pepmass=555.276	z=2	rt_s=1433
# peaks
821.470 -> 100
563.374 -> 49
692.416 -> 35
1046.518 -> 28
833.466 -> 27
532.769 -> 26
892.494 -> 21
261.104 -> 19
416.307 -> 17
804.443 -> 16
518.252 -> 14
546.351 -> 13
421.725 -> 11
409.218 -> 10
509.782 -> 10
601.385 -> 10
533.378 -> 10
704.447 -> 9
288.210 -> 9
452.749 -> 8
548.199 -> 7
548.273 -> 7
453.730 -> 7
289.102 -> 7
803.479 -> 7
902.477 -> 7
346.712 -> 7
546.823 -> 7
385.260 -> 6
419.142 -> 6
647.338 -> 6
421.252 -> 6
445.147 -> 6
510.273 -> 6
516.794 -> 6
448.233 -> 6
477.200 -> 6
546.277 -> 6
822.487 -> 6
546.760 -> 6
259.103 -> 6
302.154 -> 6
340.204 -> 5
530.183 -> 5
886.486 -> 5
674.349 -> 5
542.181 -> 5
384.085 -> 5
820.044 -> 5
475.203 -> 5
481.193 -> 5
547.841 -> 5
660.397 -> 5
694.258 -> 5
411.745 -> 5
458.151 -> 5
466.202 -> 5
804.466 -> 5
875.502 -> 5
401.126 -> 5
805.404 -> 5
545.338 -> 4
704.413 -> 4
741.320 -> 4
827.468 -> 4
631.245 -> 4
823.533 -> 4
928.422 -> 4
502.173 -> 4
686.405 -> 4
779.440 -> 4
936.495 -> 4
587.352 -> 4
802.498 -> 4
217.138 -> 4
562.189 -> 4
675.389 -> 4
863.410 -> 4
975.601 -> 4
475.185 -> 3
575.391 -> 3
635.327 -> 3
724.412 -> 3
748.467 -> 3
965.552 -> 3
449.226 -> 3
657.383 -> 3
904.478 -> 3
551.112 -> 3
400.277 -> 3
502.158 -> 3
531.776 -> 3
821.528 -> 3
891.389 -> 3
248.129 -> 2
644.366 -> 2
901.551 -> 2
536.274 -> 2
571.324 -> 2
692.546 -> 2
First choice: [Carbamidomethyl]-C[Carbamidomethyl]AEEFKLR
Certainty: high, 90%
PTMs: carbamidomethylation on the N-terminus and carbamidomethylation on C1; Molecular formula: C47H76N14O15S; Matched intensity: 39%; Bond coverage: 6 of 7; Measured neutral mass: 1108.537 Da; Order not fixed by the main ion series: L7-R8
Fragment matches: 288.210 -> y(2) | 416.307 -> y(3) | 563.374 -> y(4) | 692.416 -> y(5) | 346.712 -> y(5)²⁺ | 821.470 -> y(6) | 892.494 -> y(7) | 289.102 -> b(2) | 694.258 -> b(5) | 546.351 -> y(4)-NH3 | 675.389 -> y(5)-NH3 | 804.443 -> y(6)-NH3 | 261.104 -> a(2) | 546.277 -> precursor-H2O²⁺ | 546.760 -> precursor-NH3²⁺

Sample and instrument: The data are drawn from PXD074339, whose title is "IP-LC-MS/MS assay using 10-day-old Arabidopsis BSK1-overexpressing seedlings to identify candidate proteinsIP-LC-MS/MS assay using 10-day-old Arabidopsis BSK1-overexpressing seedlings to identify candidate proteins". This one is from Arabidopsis thaliana. Sample conditions: material: seedlings; time: 10 days; extract: anti-GFP immunoprecipitation. Protease: trypsin. Acquisition details: instrument timsTOF Pro, fragmentation CID.